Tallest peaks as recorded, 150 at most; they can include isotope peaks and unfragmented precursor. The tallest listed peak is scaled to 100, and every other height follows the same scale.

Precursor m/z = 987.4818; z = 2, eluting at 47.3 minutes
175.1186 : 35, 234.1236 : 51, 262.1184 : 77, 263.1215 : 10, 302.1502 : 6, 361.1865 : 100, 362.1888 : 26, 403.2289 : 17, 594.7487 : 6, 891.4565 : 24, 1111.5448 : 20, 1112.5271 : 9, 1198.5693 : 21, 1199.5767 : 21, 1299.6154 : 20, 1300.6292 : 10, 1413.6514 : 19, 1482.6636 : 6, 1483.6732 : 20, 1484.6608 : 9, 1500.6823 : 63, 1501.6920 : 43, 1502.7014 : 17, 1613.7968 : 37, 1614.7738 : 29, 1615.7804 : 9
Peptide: NFVISNTSGYSNSSILDR
Probability: 99%
Modified residues: none
Calculated monoisotopic mass: 1972.9490 Da
Intensity explained: 84%
Species: Xenopus laevis
Neutral mass: 1972.949 Da
Order not fixed by the main ion series: N1-F2, G9-Y10, S11-I15, L16-D17
Peak assignments: y1 (175.1186); a2 (234.1236); b2 (262.1184); b2 isotope (263.1215); b3 (361.1865); b3 isotope (362.1888); y3 (403.2289); y8 (891.4565); y10 (1111.5448); y11 (1198.5693); y11 isotope (1199.5767); y12 (1299.6154); y12 isotope (1300.6292); y13 (1413.6514); y14-NH3 (1483.6732); y14 (1500.6823); y14 isotope (1501.6920); y14 2nd isotope (1502.7014)

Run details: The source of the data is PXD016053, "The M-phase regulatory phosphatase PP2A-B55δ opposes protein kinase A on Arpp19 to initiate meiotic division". Sample species: Xenopus laevis. enzyme=trypsin. MS used: Q Exactive Plus.